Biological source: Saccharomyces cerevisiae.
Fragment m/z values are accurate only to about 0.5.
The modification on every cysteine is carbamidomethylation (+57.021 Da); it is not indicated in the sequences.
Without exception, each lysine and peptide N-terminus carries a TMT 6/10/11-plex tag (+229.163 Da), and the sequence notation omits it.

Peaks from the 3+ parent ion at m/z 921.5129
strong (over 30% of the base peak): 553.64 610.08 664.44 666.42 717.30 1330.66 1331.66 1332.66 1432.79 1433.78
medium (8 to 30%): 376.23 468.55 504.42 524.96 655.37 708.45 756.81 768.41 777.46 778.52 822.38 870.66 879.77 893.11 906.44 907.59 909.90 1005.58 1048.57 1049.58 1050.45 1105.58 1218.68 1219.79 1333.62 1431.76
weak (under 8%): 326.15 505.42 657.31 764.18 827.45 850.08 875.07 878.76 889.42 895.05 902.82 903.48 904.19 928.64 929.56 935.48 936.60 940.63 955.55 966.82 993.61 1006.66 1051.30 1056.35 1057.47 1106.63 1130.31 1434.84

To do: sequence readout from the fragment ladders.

The precursor at m/z 921.5129, charge 3+, has a neutral mass of 2761.517 Da.

The y-ion series, read from the C-terminus, with a start of 19.018 (water plus a proton):
y1 376.23: +357.21 = K(+229.16)
y2 504.42: +128.19 = Q
y3 664.44: +160.02 = C(+57.02)
y4 777.46: +113.02 = L/I
y5 906.44: +128.98 = E
y6 1005.58: +99.14 = V
y? 1330.66: +325.08 = unidentified residues
y? 1431.76: +101.10 = T
Mass difference, last y ion to MH+: 1330.76 = unidentified residues

b series read N-terminus first; origin at a proton (1.007):
b? 822.38: +821.37 = unidentified residues
b? 935.48: +113.10 = L/I
b? 1048.57: +113.09 = L/I
b? 1105.58: +57.01 = G
b? 1218.68: +113.10 = L/I
b? 1331.66: +112.98 = L/I
b? 1432.79: +101.13 = T

So far the sequence reads <821.37>LLGLLT<325.08>VELCQK, with masses in place of the unread parts. L is written for L/I.

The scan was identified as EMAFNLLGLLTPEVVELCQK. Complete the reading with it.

(tmt)-EMAFN accounts for the 821.37 gap (calc. 821.394).
PEV accounts for the 325.08 gap (calc. 325.164).
The whole peptide comes to 2761.516 Da, against 2761.517 measured.

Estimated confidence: almost certain, 99%
Interpreted peaks:
y1: 376.23
y2: 504.42
y2 13C: 505.42
b7++: 524.96
b9++: 610.08
y3: 664.44
b10++: 666.42
b11++: 717.30
y4: 777.46
y4 13C: 778.52
b5: 822.38
b14-H2O++: 870.66
b14++: 879.77
y5-NH3: 889.42
y5: 906.44
y5 13C: 907.59
b6: 935.48
b6 13C: 936.60
b16++: 993.61
y6: 1005.58
y6 13C: 1006.66
b7: 1048.57
b17++: 1050.45
b8: 1105.58
b8 13C: 1106.63
b18++: 1130.31
b9: 1218.68
y9: 1330.66
b10: 1331.66
b10 13C: 1332.66
y10: 1431.76
b11: 1432.79
b11 13C: 1433.78